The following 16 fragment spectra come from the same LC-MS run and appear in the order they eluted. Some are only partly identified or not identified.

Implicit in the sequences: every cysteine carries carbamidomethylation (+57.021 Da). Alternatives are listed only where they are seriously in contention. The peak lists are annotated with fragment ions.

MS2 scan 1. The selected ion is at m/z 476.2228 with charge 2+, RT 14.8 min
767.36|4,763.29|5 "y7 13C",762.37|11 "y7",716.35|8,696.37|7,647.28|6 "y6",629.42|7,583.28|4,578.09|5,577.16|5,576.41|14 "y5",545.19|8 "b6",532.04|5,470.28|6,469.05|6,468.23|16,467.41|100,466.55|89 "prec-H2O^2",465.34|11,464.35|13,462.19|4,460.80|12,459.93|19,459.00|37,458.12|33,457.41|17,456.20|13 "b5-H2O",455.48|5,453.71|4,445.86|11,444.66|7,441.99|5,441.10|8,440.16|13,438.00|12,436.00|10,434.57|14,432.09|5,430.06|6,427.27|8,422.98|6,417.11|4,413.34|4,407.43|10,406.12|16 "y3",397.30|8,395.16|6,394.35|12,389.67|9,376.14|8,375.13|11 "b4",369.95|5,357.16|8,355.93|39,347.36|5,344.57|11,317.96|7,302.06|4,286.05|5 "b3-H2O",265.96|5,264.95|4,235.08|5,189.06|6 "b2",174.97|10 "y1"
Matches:
  STDAVAACR with an M+1 precursor [secure, 99%]
Mods: only the fixed ones
Monoisotopic mass: 949.4287 Da
Share of listed intensity explained: 25%
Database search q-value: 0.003
Observed mass: 950.431 Da (M+1 peak)
Residues whose order the peaks leave open: S1-T2, V5-A6, A7-C8

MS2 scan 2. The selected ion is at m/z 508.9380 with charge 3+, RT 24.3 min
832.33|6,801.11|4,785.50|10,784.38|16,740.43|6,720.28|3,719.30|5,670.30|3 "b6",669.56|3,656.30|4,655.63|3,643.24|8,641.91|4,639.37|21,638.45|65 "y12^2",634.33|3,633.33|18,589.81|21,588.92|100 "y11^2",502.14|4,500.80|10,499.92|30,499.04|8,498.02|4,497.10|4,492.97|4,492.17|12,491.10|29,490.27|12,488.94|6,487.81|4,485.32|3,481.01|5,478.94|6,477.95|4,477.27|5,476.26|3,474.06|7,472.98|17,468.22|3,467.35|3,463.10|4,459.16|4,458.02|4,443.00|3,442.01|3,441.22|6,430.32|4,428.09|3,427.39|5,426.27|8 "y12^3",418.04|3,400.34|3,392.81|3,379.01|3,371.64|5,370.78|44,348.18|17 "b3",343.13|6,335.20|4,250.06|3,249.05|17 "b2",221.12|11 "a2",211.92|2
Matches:
  TFVPPQQGSHVQAK with an M+1 precursor [uncertain, 60%]
  other [uncertain, 40%]
Observed mass: 1523.792 Da (M+1 peak)

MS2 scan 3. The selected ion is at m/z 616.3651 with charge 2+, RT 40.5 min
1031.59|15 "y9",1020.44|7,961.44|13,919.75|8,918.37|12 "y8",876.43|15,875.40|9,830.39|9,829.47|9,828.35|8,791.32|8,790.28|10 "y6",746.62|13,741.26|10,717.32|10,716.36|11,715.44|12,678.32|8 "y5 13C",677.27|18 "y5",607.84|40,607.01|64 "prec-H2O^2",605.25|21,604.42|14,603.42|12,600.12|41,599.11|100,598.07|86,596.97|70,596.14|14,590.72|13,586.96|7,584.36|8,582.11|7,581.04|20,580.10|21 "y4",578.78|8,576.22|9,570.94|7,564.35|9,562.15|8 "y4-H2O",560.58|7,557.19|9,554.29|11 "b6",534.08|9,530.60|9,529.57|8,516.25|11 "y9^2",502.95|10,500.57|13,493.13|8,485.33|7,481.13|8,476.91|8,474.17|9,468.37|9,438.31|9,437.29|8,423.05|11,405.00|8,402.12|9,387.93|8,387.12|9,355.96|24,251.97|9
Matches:
  KALGALPLYER with an M+1 precursor [uncertain, 60%]
  other [uncertain, 40%]
Observed mass: 1230.716 Da (M+1 peak)

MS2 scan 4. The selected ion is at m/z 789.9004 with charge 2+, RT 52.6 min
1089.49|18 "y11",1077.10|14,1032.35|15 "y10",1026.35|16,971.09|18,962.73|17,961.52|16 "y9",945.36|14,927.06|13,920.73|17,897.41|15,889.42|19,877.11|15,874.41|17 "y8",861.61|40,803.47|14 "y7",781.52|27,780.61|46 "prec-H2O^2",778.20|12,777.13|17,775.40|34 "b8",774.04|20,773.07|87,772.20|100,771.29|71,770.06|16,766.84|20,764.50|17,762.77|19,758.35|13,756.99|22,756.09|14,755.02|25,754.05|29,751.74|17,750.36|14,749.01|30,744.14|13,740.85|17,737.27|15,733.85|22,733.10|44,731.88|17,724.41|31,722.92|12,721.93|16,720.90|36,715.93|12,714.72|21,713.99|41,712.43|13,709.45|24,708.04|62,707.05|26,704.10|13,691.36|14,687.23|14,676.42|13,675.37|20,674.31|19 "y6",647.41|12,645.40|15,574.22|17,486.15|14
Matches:
  FLDIGASAETVQGNR with an M+1 precursor [favoured, 75%]
  other [outside chance, 25%]
Observed mass: 1577.786 Da (M+1 peak)

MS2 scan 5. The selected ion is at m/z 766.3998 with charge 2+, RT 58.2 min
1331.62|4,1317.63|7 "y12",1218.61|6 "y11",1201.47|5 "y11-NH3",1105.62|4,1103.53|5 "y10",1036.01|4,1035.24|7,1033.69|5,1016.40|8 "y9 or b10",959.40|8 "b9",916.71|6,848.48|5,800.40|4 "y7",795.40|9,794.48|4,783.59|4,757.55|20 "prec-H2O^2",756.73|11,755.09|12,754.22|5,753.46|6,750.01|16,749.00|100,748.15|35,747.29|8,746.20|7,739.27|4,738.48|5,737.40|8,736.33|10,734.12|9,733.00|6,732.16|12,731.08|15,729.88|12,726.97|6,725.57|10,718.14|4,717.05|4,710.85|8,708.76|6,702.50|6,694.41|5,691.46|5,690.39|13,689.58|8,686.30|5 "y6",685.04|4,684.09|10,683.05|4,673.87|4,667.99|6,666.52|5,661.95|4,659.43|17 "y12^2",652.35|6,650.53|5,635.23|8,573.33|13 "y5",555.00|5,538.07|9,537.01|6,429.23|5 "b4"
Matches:
  TIVDSSENLGEVLR [secure, 99%]
Mods: none
Monoisotopic mass: 1530.7890 Da
Error: -2.5 ppm
Share of listed intensity explained: 17%
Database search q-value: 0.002
Observed mass: 1530.785 Da
Residues whose order the peaks leave open: T1-I2, S5-E7, G10-R14

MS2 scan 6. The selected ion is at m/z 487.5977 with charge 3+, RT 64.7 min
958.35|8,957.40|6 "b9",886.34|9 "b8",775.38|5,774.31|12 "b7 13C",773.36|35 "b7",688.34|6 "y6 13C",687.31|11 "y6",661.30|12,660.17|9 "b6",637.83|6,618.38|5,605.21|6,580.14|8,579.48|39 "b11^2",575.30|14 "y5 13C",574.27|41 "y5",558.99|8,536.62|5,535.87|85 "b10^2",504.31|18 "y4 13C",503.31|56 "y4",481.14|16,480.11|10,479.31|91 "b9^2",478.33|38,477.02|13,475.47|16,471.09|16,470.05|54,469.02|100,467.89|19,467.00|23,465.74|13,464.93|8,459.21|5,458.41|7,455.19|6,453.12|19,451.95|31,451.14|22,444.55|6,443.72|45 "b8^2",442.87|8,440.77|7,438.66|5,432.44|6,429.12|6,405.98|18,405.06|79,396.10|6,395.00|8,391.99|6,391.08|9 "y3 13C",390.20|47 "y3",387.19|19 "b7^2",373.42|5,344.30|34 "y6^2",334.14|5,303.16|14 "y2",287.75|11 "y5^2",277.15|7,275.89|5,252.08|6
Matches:
  SQESDLILAISQR with an M+1 precursor [secure, 99%]
Mods: none
Monoisotopic mass: 1458.7678 Da
Share of listed intensity explained: 48%
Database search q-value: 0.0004
Observed mass: 1459.771 Da (M+1 peak)
Residues whose order the peaks leave open: S1-L6, Q12-R13

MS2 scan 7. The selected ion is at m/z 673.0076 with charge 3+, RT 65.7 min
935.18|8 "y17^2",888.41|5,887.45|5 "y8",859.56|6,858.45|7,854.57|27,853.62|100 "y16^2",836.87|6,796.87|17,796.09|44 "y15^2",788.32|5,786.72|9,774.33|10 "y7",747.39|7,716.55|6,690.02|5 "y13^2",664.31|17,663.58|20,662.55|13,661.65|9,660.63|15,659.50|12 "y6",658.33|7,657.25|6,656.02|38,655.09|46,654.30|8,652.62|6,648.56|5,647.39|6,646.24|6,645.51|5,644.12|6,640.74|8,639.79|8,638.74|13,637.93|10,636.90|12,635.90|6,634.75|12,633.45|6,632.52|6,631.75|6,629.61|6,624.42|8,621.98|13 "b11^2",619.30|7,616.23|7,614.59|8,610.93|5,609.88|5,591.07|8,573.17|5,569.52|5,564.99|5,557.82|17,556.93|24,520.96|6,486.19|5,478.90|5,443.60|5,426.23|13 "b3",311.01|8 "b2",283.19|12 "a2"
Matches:
  FYDPDAGHILLDGVDIQK with an M+1 precursor [secure, 99%]
Mods: none
Monoisotopic mass: 2015.0000 Da
Share of listed intensity explained: 30%
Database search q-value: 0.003
Observed mass: 2016.001 Da (M+1 peak)
Residues whose order the peaks leave open: P4-D5, A6-L10, G13-K18

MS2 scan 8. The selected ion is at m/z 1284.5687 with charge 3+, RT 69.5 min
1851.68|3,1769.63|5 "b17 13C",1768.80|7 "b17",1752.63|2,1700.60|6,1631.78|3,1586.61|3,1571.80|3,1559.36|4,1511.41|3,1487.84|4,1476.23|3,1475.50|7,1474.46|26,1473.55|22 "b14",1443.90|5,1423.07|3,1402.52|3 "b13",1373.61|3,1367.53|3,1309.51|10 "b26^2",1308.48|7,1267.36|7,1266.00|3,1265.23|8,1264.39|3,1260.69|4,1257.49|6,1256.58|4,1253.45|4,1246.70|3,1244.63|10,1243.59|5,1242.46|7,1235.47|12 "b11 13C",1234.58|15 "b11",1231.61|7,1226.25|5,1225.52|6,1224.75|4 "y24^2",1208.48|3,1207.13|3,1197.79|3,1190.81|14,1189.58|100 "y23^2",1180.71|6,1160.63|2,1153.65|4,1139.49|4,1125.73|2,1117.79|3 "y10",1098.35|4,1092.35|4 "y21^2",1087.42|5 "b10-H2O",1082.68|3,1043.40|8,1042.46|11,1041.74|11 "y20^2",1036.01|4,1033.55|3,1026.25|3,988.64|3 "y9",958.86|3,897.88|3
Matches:
  SAAHDDDDDYEPAAPPTPPPAGEDEGDEPINLVFTGK with an M+2 precursor [probable, 90%]
Mods: none
Monoisotopic mass: 3848.6813 Da
Share of listed intensity explained: 45%
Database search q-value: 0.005
Observed mass: 3850.684 Da (M+2 peak)
Residues whose order the peaks leave open: S1-E11, P12-A13, P18-G26, P29-K37

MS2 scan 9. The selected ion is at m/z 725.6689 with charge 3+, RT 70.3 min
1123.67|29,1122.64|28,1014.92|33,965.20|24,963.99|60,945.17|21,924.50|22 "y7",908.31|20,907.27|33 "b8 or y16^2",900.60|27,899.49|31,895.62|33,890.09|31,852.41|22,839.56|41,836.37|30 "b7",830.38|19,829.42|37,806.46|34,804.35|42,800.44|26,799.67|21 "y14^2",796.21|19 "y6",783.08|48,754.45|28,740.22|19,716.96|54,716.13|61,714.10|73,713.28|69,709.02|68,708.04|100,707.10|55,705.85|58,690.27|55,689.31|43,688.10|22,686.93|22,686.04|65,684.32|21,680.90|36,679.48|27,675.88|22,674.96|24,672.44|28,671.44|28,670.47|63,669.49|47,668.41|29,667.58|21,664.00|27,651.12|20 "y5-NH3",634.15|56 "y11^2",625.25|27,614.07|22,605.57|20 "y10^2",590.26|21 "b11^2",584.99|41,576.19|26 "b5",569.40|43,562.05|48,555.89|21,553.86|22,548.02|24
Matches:
  TEMDVFLAGNTAQQVCDFK with an M+1 precursor [probable, 85%]
  other [outside chance, 15%]
Mods: only the fixed ones
Monoisotopic mass: 2172.9820 Da
Share of listed intensity explained: 12%
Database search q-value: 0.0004
Observed mass: 2173.985 Da (M+1 peak)
Residues whose order the peaks leave open: T1-V5, F6-L7, N10-T11, Q14-K19

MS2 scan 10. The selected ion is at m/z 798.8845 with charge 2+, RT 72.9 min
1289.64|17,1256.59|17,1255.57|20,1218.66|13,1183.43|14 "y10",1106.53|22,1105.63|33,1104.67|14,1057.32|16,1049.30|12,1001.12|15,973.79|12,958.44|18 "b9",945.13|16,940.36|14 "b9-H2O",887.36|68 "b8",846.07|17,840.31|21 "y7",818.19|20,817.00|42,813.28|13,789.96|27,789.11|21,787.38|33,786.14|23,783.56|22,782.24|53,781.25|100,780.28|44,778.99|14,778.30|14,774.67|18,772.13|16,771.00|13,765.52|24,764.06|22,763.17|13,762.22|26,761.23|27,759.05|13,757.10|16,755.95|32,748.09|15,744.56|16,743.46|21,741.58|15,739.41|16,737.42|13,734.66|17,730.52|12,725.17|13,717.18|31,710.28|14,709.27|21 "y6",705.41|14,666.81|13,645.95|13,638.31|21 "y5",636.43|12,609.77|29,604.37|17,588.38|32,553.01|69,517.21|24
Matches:
  EAVIDDLMAFQESK with an M+1 precursor [outside chance, 15%]
  EAIVDDLMAFQESK with an M+1 precursor [outside chance, 10%]
  other [favoured, 75%]
Observed mass: 1595.754 Da (M+1 peak)

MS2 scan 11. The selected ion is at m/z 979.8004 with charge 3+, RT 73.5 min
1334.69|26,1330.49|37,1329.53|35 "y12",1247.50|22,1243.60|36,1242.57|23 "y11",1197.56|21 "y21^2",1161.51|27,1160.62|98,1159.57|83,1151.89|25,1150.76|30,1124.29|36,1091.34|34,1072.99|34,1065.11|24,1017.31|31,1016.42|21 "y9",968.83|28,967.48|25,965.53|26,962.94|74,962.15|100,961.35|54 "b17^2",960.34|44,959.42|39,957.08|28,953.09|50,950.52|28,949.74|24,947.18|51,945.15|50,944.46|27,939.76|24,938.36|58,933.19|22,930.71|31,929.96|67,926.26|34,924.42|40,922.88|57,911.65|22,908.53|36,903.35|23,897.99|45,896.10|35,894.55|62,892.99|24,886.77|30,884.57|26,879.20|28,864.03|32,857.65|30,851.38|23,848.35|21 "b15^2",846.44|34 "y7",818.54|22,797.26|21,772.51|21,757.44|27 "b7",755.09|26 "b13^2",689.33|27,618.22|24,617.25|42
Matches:
  QATLETLGYLCEEVSPEAVDQDQVNK with an M+1 precursor [probable, 90%]
Mods: only the fixed ones
Monoisotopic mass: 2935.3757 Da
Share of listed intensity explained: 11%
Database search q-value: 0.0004
Observed mass: 2936.379 Da (M+1 peak)
Residues whose order the peaks leave open: Q1-E5, T6-L7, G8-E13, P16-E17, A18-V19, D20-K26

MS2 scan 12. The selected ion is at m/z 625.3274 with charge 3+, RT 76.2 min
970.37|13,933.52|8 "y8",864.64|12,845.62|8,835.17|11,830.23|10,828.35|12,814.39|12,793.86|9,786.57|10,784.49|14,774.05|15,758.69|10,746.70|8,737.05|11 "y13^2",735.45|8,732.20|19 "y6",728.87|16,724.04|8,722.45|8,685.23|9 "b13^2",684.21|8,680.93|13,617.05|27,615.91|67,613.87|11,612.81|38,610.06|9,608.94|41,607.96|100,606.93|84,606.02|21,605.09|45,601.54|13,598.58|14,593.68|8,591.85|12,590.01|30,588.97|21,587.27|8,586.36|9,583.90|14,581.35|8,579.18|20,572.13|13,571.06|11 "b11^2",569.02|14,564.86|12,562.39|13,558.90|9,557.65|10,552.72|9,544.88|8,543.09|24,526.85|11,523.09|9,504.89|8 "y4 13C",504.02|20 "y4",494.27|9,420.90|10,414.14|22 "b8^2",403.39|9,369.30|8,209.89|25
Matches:
  DATILNQALNSDITDLR with an M+1 precursor [favoured, 70%]
  other [outside chance, 30%]
Observed mass: 1872.960 Da (M+1 peak)

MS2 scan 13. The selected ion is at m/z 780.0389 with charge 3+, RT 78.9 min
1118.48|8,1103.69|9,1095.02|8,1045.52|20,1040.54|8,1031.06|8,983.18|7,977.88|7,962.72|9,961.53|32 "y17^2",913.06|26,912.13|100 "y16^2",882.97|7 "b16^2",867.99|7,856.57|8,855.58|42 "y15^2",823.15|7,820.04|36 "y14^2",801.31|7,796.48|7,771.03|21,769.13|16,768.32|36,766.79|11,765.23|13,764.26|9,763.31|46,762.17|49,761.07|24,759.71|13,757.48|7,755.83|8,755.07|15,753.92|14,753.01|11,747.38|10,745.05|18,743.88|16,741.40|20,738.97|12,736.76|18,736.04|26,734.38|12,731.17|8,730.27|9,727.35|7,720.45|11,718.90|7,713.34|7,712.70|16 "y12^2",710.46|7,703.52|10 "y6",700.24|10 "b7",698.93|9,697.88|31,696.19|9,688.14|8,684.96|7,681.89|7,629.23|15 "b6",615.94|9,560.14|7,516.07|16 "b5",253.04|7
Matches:
  DGDEVLALTESTFEKEVGQDR [probable, 90%]
Mods: none
Monoisotopic mass: 2337.0972 Da
Error: -1.0 ppm
Share of listed intensity explained: 28%
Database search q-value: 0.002
Observed mass: 2337.095 Da
Residues whose order the peaks leave open: D1-E4, L8-T9, E10-K15, V17-R21

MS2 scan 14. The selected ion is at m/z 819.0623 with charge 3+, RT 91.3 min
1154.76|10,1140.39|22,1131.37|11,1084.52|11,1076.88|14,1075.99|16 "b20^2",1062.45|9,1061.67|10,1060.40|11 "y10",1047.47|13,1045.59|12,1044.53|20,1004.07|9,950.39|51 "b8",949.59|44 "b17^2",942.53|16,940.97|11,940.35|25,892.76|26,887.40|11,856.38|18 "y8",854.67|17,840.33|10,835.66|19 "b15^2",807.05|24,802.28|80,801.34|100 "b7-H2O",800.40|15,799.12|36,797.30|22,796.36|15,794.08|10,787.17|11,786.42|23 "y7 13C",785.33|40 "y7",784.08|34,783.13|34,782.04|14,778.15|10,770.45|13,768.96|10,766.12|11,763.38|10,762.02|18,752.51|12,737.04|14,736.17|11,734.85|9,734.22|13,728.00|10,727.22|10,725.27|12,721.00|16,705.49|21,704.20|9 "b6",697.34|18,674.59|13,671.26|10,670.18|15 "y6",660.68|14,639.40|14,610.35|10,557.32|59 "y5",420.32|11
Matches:
  VDKETMDMLAFLGM(ox)ADLPGVER with an M+1 precursor [uncertain, 40%]
  VDKETMDM(ox)LAFLGMADLPGVER with an M+1 precursor [outside chance, 35%]
  VDKETM(ox)DMLAFLGMADLPGVER with an M+1 precursor [outside chance, 20%]
Observed mass: 2454.165 Da (M+1 peak)

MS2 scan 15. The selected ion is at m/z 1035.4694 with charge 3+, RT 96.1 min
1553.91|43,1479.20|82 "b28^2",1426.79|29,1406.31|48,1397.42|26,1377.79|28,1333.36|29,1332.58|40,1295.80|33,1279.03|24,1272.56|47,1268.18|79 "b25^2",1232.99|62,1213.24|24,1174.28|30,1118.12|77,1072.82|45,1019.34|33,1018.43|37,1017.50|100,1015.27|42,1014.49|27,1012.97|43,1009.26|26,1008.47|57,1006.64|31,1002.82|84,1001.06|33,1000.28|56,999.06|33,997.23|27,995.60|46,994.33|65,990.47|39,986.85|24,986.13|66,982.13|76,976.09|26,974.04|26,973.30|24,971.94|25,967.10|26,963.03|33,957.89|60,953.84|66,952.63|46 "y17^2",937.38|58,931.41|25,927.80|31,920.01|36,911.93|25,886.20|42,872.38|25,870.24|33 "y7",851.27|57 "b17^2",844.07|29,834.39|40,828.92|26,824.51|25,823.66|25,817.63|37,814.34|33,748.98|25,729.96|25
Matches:
  HAEGGGEDDNFAIVFAAMGVNMETAQFFK with an M+1 precursor [outside chance, 25%]
  HAEGGGEDDNFAIVFAAMGVN(deam)METAQFFK [outside chance, 15%]
  other [uncertain, 60%]
Observed mass: 3103.386 Da (M+1 peak)

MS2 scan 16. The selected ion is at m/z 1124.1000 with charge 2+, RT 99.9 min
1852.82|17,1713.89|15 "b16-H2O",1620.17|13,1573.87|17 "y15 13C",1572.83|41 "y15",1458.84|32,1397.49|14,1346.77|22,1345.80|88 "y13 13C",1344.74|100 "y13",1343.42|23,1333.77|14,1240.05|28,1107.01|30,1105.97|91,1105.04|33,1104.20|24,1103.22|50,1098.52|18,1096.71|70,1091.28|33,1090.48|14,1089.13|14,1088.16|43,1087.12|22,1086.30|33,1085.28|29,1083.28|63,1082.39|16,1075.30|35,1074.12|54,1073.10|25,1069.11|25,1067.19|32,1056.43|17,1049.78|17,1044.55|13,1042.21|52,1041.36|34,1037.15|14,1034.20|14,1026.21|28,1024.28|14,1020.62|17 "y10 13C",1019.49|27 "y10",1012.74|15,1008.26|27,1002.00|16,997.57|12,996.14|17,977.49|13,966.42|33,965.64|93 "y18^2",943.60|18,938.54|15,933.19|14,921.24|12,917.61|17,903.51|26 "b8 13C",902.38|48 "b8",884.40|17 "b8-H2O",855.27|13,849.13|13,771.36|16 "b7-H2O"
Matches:
  GMQPLFDLPLDGFVNSLAIAK with an M+1 precursor [uncertain, 40%]
  other [uncertain, 60%]
Observed mass: 2246.185 Da (M+1 peak)

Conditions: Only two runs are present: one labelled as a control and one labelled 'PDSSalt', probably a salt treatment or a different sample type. The digestion used trypsin. MS/MS fragmentation: CID. Low-resolution MS/MS; allow 0.5 m/z on fragment masses.